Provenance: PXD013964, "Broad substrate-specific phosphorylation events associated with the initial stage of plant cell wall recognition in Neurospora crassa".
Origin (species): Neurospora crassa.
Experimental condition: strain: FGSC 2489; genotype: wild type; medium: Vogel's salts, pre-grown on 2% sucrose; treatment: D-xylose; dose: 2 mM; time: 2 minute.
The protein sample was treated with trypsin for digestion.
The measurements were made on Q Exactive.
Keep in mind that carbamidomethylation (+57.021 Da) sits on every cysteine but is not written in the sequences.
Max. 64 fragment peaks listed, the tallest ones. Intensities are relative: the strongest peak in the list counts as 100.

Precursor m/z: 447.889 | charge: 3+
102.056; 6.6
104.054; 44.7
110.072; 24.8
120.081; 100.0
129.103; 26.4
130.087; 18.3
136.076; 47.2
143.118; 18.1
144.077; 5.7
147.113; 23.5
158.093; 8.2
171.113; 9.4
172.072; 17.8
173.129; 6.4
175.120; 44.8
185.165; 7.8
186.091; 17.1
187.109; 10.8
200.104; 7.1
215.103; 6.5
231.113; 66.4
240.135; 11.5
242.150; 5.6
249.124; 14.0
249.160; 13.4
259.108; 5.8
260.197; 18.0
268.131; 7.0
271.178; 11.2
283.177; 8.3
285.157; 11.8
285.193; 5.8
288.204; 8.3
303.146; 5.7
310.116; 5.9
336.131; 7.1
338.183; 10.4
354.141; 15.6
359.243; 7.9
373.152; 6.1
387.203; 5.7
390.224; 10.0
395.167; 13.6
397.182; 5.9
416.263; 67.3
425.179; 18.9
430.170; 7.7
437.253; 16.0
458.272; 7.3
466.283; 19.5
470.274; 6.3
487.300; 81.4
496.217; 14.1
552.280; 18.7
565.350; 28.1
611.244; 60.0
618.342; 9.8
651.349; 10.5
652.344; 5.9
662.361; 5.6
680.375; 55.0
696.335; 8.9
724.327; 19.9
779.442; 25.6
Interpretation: DTHAADLMAGALR
P(correct): 0.99
Modified residues: none
Molecular formula: C55H92N18O19S
Monoisotopic mass: 1340.6507 Da
Matched intensity: 40%
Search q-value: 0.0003
Source protein: acetyl-CoA C-acyltransferase (NCU04796, Q7S6N9)
Protein positions: 54-66
Measured neutral mass: 1340.645 Da
Residues whose order the peaks leave open: D1-H3
Identified fragments:
487.30  y5
416.26  y4
611.24  b6
175.12  y1
104.05  immonium M
110.07  immonium H
724.33  b7
425.18  b4
354.14  b3
496.22  b5
395.17  int HAAD
271.18  y2-NH3
618.34  y6
696.34  a7
288.20  y2
158.09  y1-NH3
359.24  y3
200.10  int AGA
336.13  b3-H2O
470.27  y5-NH3
397.18  a4
242.15  int GAL